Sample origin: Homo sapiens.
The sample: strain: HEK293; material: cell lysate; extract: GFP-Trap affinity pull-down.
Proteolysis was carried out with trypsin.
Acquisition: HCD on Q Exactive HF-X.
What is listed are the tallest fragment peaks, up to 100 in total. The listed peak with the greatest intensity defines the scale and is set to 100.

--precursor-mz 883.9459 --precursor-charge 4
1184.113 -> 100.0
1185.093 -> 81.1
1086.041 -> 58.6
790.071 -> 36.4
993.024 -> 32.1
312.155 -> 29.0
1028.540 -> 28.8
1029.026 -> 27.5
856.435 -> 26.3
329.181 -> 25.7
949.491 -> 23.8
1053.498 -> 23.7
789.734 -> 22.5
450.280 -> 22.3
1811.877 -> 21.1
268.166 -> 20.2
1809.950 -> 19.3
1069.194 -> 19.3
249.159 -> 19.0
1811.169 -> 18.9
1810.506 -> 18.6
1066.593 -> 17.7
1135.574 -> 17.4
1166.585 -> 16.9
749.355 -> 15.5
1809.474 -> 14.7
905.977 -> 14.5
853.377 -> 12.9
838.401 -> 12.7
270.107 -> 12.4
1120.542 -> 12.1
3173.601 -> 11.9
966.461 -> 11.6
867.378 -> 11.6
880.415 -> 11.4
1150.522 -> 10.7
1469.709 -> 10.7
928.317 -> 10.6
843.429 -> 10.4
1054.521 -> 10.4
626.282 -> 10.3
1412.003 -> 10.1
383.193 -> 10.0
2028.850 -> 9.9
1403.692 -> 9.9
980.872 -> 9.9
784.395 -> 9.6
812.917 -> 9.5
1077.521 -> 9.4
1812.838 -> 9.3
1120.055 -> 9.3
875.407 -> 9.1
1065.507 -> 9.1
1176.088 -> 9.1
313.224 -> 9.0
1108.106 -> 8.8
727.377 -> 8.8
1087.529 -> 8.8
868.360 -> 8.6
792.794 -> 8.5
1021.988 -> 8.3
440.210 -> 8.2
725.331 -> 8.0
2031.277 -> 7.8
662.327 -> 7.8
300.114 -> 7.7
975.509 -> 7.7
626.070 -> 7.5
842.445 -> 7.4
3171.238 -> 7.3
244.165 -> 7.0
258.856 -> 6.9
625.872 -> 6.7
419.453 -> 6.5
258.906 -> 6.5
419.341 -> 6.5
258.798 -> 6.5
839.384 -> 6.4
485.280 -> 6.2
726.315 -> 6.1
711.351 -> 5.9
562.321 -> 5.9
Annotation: int. PVA at 268.166; int. GPD at 270.107; b3-NH3 at 312.155; b3 at 329.181; int. PDGL at 383.193; y3 at 450.280; b7 at 727.377; b8 at 784.395; y21^3 at 789.734; y21^3 isotope at 790.071; y13^2 at 812.917; y14^2 at 856.435; y15^2 at 905.977; y16^2 at 949.491; y17^2 at 993.024; y18^2 at 1028.540; b11 at 1053.498; y19-NH3^2 at 1077.521; y19^2 at 1086.041; y20^2 at 1135.574; b12 at 1166.585; y21^2 at 1184.113; y26^2 at 1403.692
Interpretation: TVQPVAMGPDGLPVDASSVSNNYIQTLGRDFRK
Reliability: 90%
Modifications: none; Error: -6.7 ppm; Explained intensity: 45%; Cleavages seen: 14 of 32; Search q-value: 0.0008; Protein: Catenin delta-1 (CTNND1, O60716); Species: Homo sapiens; Order not shown by the fragments: T1-Q3, P4-M7, P9-G11, N21-D30, F31-K33